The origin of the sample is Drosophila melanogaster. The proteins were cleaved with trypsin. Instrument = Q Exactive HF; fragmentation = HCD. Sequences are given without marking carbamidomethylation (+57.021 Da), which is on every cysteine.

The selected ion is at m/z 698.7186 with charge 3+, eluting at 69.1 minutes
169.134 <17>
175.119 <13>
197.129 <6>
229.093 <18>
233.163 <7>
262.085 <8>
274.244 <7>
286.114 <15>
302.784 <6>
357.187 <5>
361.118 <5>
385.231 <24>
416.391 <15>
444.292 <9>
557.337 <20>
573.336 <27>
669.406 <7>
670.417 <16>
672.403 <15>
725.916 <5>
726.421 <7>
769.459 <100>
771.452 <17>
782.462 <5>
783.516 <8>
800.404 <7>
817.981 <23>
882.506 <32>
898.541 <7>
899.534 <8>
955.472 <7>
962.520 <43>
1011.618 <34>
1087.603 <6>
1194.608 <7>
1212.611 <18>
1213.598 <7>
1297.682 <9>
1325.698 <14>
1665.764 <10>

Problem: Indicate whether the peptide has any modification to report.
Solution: None to report.

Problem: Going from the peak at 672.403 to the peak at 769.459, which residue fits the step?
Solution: For a gap of 97.056, the match is proline (P), with residue mass 97.053.

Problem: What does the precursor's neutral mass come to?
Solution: (m/z − 1.00728) × 3 = 2093.134 Da.

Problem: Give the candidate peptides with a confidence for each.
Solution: GICEAIRPLDSLPVEGLVR
P(correct): 99%
Other candidates: none

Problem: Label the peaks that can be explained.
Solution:
| m/z | ion |
|---|---|
| 169.134 | internal PV-CO |
| 175.119 | y1+ |
| 197.129 | internal PV |
| 361.118 | internal CEA |
| 385.231 | y7++ |
| 444.292 | y4+ |
| 573.336 | y5+ |
| 672.403 | y6+ |
| 725.916 | y13++ |
| 726.421 | y13++ isotope |
| 769.459 | y7+ |
| 782.462 | y14++ |
| 800.404 | b7+ |
| 817.981 | y15++ |
| 882.506 | y16++ |
| 962.520 | y17++ |
| 1194.608 | b11-H2O+ |
| 1212.611 | b11+ |
| 1325.698 | b12+ |